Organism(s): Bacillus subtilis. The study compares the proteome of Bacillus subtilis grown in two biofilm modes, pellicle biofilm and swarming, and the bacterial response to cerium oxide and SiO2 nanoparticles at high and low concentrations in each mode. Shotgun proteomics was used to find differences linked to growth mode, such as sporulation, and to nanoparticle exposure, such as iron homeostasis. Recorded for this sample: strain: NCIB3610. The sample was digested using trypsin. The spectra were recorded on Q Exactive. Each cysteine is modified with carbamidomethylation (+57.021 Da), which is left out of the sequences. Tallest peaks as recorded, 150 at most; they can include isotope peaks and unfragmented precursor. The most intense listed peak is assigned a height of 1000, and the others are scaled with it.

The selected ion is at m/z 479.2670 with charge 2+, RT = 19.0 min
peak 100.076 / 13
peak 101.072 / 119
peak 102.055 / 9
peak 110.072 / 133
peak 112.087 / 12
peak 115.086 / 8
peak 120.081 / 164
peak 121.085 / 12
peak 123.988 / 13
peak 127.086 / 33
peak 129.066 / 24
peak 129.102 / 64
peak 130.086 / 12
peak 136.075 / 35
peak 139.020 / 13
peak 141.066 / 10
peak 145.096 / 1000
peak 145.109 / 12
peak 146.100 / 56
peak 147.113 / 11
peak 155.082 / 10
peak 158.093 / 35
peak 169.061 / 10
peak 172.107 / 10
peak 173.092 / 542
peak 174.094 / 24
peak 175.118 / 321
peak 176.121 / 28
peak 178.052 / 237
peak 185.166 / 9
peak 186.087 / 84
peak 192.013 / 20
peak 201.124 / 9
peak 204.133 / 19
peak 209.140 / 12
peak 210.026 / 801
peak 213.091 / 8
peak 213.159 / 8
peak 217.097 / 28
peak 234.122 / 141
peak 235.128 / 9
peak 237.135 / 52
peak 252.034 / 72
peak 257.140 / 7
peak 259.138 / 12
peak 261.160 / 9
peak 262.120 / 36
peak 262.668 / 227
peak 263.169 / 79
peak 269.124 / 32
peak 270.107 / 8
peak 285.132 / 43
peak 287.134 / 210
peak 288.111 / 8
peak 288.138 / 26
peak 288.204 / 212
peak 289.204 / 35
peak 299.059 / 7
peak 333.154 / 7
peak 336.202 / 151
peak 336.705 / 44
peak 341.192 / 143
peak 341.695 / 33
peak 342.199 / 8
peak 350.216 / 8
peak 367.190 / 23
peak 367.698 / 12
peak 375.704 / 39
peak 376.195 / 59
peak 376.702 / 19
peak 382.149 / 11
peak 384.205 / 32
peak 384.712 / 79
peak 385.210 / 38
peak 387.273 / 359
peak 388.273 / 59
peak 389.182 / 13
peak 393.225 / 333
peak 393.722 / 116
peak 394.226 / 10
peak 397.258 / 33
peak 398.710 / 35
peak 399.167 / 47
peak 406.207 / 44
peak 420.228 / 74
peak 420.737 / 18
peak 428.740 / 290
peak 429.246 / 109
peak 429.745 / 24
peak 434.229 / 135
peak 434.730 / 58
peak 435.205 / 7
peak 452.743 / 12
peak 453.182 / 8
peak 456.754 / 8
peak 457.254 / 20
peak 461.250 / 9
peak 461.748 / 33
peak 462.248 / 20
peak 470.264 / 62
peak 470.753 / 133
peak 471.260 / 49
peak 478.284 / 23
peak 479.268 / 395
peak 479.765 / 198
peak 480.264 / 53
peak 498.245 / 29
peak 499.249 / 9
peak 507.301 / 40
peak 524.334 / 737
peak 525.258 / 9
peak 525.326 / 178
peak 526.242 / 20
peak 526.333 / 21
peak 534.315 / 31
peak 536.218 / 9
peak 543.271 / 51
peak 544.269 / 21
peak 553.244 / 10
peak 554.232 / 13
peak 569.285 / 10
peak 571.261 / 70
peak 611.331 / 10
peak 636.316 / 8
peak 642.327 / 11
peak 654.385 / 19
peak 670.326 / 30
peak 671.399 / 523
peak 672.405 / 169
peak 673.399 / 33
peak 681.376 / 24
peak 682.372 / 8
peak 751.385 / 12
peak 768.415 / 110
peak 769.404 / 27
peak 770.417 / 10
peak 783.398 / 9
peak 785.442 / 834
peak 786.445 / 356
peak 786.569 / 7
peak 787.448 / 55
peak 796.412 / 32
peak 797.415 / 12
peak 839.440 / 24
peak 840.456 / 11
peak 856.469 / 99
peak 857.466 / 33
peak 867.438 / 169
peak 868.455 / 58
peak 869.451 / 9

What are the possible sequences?
- TANFHVLR [firm]

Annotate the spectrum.
110.072: H immonium
112.087: R-NH3 immonium
120.081: F immonium
121.085: F immonium M+1
145.096: a2
146.100: a2 M+1
155.082: b2-H2O
158.093: y1-NH3
173.092: b2
174.094: b2 M+1
175.118: y1
176.121: y1 M+1
185.166: internal VL-CO
186.087: internal AN
209.140: internal HV-CO
213.159: internal VL
234.122: internal NF-CO
235.128: internal NF-CO M+1
237.135: internal HV
257.140: internal FH-CO
259.138: a3
262.120: internal NF
262.668: y4^2
263.169: y4^2 M+1
269.124: b3-H2O
270.107: b3-NH3
285.132: internal FH
287.134: b3
288.138: b3 M+1
288.204: y2
289.204: y2 M+1
333.154: internal ANF
336.202: y5^2
336.705: y5^2 M+1
350.216: internal HVL
384.205: internal FHV
384.712: y6-NH3^2
385.210: y6-NH3^2 M+1
387.273: y3
388.273: y3 M+1
393.225: y6^2
420.228: y7-NH3^2
428.740: y7^2
429.246: y7^2 M+1
429.745: y7^2 M+2
470.264: precursor-H2O^2
470.753: precursor-NH3^2
479.268: precursor^2
479.765: precursor^2 M+1
480.264: precursor^2 M+2
498.245: internal NFHV
499.249: internal NFHV M+1
507.301: y4-NH3
524.334: y4
553.244: b5-H2O
554.232: b5-NH3
571.261: b5
670.326: b6
671.399: y5
672.405: y5 M+1
768.415: y6-NH3
785.442: y6
786.445: y6 M+1
787.448: y6 M+2
839.440: y7-NH3
856.469: y7
857.466: y7 M+1

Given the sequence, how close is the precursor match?
From the calculated m/z, 479.2669, an error of +0.3 ppm follows.

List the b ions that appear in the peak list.
b2, b3, b5 and b6.